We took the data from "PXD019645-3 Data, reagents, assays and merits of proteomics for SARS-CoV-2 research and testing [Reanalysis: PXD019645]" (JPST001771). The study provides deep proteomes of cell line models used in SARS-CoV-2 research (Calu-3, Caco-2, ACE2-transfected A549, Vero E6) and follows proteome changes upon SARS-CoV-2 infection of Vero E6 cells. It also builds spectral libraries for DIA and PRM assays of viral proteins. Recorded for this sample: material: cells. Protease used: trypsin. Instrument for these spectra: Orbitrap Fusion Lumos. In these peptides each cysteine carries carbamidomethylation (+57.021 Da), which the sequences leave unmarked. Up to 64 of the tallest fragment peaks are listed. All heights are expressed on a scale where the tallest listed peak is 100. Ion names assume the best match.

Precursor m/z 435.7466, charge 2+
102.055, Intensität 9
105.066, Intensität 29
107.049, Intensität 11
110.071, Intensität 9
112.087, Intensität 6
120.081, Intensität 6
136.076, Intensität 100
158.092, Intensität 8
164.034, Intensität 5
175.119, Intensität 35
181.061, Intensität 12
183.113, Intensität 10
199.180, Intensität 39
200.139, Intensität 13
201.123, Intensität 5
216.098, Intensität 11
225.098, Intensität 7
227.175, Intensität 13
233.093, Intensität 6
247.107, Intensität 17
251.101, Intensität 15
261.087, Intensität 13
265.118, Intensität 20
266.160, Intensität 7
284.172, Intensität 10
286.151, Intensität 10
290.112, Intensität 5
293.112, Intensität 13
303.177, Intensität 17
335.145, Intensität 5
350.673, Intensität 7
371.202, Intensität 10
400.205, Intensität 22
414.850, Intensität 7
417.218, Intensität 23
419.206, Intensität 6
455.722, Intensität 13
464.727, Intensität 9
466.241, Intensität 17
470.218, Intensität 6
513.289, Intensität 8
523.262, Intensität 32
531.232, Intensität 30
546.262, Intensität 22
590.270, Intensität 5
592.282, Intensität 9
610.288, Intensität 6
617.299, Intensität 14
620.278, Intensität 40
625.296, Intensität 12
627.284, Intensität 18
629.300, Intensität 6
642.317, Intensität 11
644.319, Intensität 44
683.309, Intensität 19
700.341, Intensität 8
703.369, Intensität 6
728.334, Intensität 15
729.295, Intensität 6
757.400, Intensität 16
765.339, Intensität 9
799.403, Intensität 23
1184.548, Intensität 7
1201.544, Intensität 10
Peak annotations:
644.319,y5
199.180,a2
531.232,y4
627.284,y5-NH3
757.400,y6
227.175,b2
284.172,y2
371.202,y3
110.071,Imm-H
266.160,y2-H2O
Leading candidate: LLICSHK (very high)
Modifications: only the fixed ones | Theoretical neutral mass: 869.4793 Da | Share of listed intensity explained: 20% | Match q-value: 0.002 | Neutral mass: 869.479 Da | Order not shown by the fragments: H6-K7